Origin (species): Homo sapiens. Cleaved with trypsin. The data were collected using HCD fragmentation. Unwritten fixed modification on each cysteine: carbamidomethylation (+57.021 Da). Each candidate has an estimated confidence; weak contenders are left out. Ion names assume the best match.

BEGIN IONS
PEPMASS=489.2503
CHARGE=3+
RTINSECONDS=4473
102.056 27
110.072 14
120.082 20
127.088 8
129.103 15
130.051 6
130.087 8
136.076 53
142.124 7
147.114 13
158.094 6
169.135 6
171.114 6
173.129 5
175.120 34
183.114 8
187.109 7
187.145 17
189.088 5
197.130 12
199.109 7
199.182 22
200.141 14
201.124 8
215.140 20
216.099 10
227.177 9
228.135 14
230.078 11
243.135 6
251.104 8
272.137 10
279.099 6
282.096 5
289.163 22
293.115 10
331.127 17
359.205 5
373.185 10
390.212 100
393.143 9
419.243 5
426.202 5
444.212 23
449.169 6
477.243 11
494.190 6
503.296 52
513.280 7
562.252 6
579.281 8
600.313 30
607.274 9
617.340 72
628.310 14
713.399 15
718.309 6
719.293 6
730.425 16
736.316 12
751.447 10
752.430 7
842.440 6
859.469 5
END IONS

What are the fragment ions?
y1 175.120; y2 289.163; y3 390.212; y4 503.296; y5 617.340; y6 730.425; y7 859.469; b2 215.140; b4 444.212; b5 607.274; b6 736.316; y1-NH3 158.094; y2-NH3 272.137; y3-NH3 373.185; y5-NH3 600.313; y6-NH3 713.399; y7-NH3 842.440; b2-H2O 197.130; b4-H2O 426.202; b6-H2O 718.309; b6-NH3 719.293; a2 187.145; a5 579.281; int(LN-CO) 200.141; int(TN) 216.099; int(LN) 228.135; int(ND) 230.078; int(EL) 243.135; int(DY-CO) 251.104; int(DY) 279.099; int(YE) 293.115; int(TND) 331.127; int(NDY) 393.143; int(TNDY) 494.190; imm(E) 102.056; imm(Y) 136.076

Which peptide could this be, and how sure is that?
LTNDYELNITNR
Estimated probability: 99%
Could also be: none

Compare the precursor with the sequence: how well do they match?
The computed m/z is 489.2476; the error is therefore +5.6 ppm.

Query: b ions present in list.
b2, b4, b5 and b6.